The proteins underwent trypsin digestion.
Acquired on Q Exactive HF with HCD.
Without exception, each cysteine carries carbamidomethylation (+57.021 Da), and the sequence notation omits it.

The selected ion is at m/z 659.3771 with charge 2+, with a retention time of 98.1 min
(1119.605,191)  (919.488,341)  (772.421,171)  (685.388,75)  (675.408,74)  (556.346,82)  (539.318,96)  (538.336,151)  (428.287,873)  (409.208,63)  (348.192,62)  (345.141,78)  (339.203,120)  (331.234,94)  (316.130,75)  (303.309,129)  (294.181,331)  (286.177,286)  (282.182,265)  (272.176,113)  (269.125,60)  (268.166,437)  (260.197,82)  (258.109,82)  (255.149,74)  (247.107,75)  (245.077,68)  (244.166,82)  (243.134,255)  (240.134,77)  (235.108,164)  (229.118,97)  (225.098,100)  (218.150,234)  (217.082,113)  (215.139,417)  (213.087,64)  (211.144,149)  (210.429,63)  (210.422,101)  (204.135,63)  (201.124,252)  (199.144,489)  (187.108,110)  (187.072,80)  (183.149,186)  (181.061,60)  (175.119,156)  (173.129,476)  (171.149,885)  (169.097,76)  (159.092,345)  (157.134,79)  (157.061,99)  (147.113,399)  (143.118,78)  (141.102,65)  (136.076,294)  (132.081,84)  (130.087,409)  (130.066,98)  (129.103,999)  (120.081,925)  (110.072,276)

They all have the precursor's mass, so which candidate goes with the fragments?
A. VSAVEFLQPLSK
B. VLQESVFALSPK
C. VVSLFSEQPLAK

C, peptide VVSLFSEQPLAK. Matched b and y fragment ions: 2 for A, 2 for B and 11 for C.

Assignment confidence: near certain, 99%
Fragment ions: 120.081 immonium F; 129.103 y1-H2O; 130.087 y1-NH3; 147.113 y1; 169.097 internal VS-H2O; 171.149 a2; 183.149 internal PL-CO; 187.108 internal VS; 199.144 b2; 201.124 y2-NH3; 211.144 internal PL; 217.082 internal SE; 218.150 y2; 235.108 internal FS; 258.109 internal EQ; 268.166 b3-H2O; 282.182 internal PLA; 286.177 b3; 331.234 y3; 339.203 internal QPL; 345.141 internal SEQ; 348.192 internal SLF; 428.287 y4; 539.318 y5-NH3; 556.346 y5; 685.388 y6; 772.421 y7; 919.488 y8; 1119.605 y10